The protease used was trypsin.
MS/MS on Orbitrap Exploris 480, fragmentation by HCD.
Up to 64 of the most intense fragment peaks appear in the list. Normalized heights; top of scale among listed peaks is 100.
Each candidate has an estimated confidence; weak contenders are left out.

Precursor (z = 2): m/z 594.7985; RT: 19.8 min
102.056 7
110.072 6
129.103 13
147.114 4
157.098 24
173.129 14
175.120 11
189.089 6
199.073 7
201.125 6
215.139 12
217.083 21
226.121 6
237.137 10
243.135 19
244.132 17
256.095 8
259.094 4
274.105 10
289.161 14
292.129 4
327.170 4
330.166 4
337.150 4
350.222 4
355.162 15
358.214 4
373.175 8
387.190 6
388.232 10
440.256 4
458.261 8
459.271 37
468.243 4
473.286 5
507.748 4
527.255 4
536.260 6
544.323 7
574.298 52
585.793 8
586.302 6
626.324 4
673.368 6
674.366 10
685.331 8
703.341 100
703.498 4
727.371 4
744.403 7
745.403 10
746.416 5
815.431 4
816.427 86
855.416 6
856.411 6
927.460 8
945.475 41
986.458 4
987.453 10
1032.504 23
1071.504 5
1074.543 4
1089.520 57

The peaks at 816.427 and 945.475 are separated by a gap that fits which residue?
The residue matching the gap of 129.048 is glutamate (E), residue mass 129.043.

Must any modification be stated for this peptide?
Negative.

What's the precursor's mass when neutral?
Take the m/z, subtract 1.00728, multiply what remains by 2, and you get 1187.582 Da.

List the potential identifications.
{"VGSELEDAVNR": "99%"}

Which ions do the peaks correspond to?
Imm-E 102.056; a2 129.103; b2 157.098; y1 175.120; SE-CO internal 189.089; SE-H2O internal 199.073; EL-CO internal 215.139; SE internal 217.083; b3-H2O 226.121; EL internal 243.135; b3 244.132; GSE-H2O internal 256.095; GSE internal 274.105; y2 289.161; SEL internal 330.166; b4-H2O 355.162; b4 373.175; GSEL internal 387.190; y3 388.232; y4 459.271; b5-H2O 468.243; y9-H2O²⁺ 507.748; y10-H2O²⁺ 536.260; y5 574.298; p-H2O²⁺ 585.793; y6-H2O 685.331; y6 703.341; y7 816.427; y8-H2O 927.460; y8 945.475; y9 1032.504; y10-H2O 1071.504; y10 1089.520

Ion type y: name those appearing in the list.
y1, y2, y3, y4, y5, y6, y7, y8, y9 and y10.

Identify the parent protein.
succinate dehydrogenase (SAMN02745219_00429, A0A1M6BKN0, Desulfofundulus thermosubterraneus), residues 451 to 461.